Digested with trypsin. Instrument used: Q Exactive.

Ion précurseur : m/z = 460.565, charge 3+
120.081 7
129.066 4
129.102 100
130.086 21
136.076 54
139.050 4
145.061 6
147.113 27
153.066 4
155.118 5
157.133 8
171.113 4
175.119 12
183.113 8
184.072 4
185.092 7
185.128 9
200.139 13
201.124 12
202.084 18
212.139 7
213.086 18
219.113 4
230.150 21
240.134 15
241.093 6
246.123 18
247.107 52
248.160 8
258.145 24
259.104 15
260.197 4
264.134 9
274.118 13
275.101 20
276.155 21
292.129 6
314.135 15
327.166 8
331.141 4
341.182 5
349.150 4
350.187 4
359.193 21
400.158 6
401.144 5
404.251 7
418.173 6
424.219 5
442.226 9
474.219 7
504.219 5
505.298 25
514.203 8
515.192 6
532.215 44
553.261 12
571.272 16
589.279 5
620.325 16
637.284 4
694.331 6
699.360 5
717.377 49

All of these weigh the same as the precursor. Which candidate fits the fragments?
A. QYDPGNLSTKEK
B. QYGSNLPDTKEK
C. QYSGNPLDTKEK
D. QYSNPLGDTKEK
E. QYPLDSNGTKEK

QYGSNLPDTKEK (B). How many b and y ions match? 5 for A, 9 for B, 6 for C, 6 for D and 5 for E.

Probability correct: 99%
Marked peaks:
m/z 129.10: y_1-18
m/z 136.08: immonium Y
m/z 717.38: y_6
m/z 532.22: b_5-18
m/z 147.11: y_1
m/z 505.30: y_4
m/z 258.15: y_2-18
m/z 359.19: y_6^2
m/z 276.16: y_2
m/z 230.15: int. TK
m/z 130.09: y_1-17
m/z 275.10: b_2-17
m/z 202.08: int. SN
m/z 213.09: int. PD
m/z 620.33: y_5
m/z 571.27: int. PDTKE
m/z 314.14: int. PDT
m/z 259.10: int. GSN
m/z 274.12: b_2-18
m/z 442.23: int. PDTK
m/z 264.13: a_2
m/z 212.14: int. TK-18
m/z 404.25: y_3
m/z 474.22: int. DTKE
m/z 185.09: int. PD-28
m/z 241.09: int. GSN-18
m/z 145.06: int. GS
m/z 418.17: b_4-18
m/z 292.13: b_2
m/z 699.36: y_6-18
m/z 350.19: y_6-18^2
m/z 184.07: int. SN-18
m/z 331.14: b_3-18
m/z 349.15: b_3